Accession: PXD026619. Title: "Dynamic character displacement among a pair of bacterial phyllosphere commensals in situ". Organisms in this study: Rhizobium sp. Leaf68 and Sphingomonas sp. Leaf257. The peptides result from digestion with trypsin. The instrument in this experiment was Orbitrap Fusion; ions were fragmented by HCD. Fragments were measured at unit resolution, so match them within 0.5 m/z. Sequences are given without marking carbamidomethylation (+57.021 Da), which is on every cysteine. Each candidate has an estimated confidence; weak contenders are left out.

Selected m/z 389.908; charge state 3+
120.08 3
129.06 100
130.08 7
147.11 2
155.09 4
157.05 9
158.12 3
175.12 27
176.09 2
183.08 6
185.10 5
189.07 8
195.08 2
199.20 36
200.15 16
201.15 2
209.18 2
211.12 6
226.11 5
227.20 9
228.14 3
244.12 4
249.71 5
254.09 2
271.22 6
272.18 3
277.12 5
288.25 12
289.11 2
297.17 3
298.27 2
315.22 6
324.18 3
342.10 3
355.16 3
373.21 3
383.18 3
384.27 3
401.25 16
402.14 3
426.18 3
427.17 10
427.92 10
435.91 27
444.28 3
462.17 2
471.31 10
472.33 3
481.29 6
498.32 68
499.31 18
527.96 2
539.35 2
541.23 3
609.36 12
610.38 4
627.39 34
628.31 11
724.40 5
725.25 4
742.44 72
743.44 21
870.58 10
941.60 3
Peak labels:
mz,ion
175.12,y1
288.25,y2
401.25,y3
498.32,y4
249.71,y4^2
627.39,y5
742.44,y6
870.58,y7
435.91,y7^2
941.60,y8
471.31,y8^2
527.96,y9^2
227.20,b2
157.05,y1-18
481.29,y4-17
609.36,y5-18
724.40,y6-18
209.18,b2-18
199.20,a2
402.14,y3 isotope
499.31,y4 isotope
628.31,y5 isotope
743.44,y6 isotope
Top hit: IIAKDEPLIR
Match probability: 0.99
Modified residues: none | Formula: C53H94N14O15 | Calculated monoisotopic mass: 1166.7023 Da | Matched intensity: 61% | Protein: Threonine--tRNA ligase (thrS, A0ABU5LLU4) | Residues: 132-141